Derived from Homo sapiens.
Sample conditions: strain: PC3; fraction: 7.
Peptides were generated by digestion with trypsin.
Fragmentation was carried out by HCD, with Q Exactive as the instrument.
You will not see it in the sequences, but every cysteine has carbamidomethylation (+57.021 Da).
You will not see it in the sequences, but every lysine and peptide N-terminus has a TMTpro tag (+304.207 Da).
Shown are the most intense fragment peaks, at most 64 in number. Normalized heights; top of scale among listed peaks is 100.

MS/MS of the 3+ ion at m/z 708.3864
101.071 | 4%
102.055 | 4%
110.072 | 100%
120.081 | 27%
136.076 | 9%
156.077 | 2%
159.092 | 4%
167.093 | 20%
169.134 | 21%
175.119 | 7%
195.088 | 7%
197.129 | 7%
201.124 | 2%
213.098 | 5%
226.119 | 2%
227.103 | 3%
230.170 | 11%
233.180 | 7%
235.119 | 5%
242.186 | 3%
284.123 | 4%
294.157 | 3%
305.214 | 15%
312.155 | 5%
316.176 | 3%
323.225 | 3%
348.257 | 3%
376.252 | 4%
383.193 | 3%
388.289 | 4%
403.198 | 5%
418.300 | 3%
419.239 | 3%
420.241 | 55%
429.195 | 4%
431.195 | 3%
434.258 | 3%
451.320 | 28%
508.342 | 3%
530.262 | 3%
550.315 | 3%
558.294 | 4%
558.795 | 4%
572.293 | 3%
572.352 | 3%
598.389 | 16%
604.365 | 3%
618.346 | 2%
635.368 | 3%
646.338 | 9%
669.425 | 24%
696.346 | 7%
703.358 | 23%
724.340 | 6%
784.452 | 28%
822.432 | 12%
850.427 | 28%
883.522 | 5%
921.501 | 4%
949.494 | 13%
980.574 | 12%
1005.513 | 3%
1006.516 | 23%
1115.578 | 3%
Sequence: DPEGFVGHPVN[+0.9840]AFK
P(correct): 0.99
Chemical formula: C86[13C]14H149N19[15N]4O27
Protein match: Prolyl 4-hydroxylase subunit alpha-1 (P4HA1, P13674)
Taxon: Homo sapiens
Observed mass: 2122.137 Da
Order not shown by the fragments: P2-E3
Matched peaks: 102.055 [Imm-E]; 110.072 [Imm-H]; 120.081 [Imm-F]; 167.093 [internal-GH-CO]; 169.134 [internal-PV-CO]; 195.088 [internal-GH]; 197.129 [internal-PV]; 227.103 [internal-PE]; 235.119 [internal-HP]; 284.123 [internal-PEG]; 294.157 [internal-VGH]; 305.214 [intact tag]; 312.155 [internal-PVN[+0.9840]]; 383.193 [internal-PVN[+0.9840]A]; 420.241 [b1]; 431.195 [internal-PEGF]; 451.320 [y1]; 530.262 [internal-PEGFV]; 572.293 [b8++]; 598.389 [y2]; 618.346 [a3]; 646.338 [b3]; 669.425 [y3]; 703.358 [b4]; 784.452 [y4]; 822.432 [a5]; 850.427 [b5]; 883.522 [y5]; 921.501 [a6]; 949.494 [b6]; 980.574 [y6]; 1006.516 [b7]